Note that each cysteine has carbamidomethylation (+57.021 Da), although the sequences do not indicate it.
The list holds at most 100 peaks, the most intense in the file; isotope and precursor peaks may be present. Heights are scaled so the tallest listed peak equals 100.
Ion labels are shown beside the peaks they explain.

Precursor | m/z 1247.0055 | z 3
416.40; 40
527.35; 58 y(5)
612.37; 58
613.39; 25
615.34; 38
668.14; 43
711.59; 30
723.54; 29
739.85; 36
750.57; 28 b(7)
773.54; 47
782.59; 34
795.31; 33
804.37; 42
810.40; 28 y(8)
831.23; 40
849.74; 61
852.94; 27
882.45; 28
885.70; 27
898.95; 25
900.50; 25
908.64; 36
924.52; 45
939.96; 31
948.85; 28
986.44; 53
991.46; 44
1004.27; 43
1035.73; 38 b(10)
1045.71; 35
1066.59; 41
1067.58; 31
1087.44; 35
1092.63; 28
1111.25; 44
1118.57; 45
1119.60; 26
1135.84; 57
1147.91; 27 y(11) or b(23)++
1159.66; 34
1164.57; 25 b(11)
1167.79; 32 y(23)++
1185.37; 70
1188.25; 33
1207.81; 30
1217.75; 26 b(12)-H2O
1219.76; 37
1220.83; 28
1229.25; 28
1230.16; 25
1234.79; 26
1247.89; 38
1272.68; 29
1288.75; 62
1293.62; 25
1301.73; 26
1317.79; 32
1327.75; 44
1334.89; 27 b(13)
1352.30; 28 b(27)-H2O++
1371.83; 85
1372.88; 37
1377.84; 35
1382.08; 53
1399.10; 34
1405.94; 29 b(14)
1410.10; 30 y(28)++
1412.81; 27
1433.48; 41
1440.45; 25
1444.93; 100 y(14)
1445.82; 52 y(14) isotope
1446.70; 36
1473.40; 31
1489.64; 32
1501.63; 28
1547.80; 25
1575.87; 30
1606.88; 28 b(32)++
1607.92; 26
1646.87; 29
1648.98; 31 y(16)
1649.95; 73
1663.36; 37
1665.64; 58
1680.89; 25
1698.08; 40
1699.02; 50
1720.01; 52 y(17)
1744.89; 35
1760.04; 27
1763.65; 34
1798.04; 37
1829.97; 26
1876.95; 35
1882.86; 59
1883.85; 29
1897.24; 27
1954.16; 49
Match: VPVDPIEGIDEAVAGTILTEAGFPAEEHAAIVPAIVK - strong
Elemental formula: C170H272N40O54; Monoisotopic mass: 3737.9768 Da; Precursor mass error: +4.8 ppm; Matched intensity: 17%; Bonds covered: 11 of 36; Species: Cutibacterium granulosum; Neutral mass: 3737.995 Da

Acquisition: The material is from Cutibacterium granulosum DSM 20700. The protease here was trypsin. Instrument and fragmentation method: Orbitrap Fusion Lumos, CID. Expect fragment mass errors of up to 0.5 m/z.